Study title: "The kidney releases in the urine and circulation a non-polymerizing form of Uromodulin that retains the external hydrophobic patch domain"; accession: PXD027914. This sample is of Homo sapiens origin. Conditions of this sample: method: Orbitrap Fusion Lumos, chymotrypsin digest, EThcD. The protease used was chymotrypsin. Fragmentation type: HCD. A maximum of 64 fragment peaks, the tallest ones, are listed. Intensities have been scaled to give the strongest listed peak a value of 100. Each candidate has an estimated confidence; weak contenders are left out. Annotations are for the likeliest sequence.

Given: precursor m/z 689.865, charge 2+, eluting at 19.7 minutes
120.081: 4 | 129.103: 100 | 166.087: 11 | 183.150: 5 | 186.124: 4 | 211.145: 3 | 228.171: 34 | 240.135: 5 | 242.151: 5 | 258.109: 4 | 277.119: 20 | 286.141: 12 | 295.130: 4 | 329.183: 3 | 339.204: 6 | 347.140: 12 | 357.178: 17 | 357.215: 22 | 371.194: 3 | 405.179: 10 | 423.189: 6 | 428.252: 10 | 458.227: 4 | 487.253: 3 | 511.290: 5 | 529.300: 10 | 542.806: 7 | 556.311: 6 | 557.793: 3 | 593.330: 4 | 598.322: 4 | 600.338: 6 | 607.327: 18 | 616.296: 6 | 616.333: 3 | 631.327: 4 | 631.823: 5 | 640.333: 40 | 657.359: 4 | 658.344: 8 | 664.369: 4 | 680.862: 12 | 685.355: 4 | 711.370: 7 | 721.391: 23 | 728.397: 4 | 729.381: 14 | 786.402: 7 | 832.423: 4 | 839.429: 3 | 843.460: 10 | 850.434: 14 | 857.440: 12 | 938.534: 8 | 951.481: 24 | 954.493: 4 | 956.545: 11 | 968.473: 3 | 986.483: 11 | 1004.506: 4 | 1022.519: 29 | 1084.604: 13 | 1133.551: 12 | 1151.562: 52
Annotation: 166.087: y1 +F; 295.130: y2 +E; 423.189: y3 +Q; 664.369: y5 +KI; 721.391: y6 +G; 850.434: y7 +E; 951.481: y8 +T; 1022.519: y9 +A; 1151.562: y10 +E; 640.333: y11(2+) +K; 228.171: b2 +VK; 357.215: b3 +E; 428.252: b4 +A; 529.300: b5 +T; 658.344: b6 +E; 843.460: b8 +GK; 956.545: b9 +I; 1084.604: b10 +Q; 542.806: b10(2+); 607.327: b11(2+) +E; 277.119: y2-18; 405.179: y3-18; 832.423: y7-18; 1004.506: y9-18; 1133.551: y10-18; 631.327: y11-18(2+); 631.823: y11-17(2+); 211.145: b2-17; 339.204: b3-18; 511.290: b5-18; 938.534: b9-18; 598.322: b11-18(2+); 680.862: p-18(2+); 186.124: int(GK); 242.151: int(IQ); 258.109: int(QE); 329.183: int(KEA); 371.194: int(IQE); 120.081: Imm-F
Rank 1: VKEATEGKIQEF
Assignment confidence: near certain, 99%
Other candidates: none in contention
Calculated mass: 1377.7140 Da
Share of listed intensity explained: 64%
Cleavages seen: 11 of 11
Source protein: Alpha-2-antiplasmin (SERPINF2, P08697)
Protein positions: 208-219
Measured neutral mass: 1377.715 Da
Residues the ladder does not order: none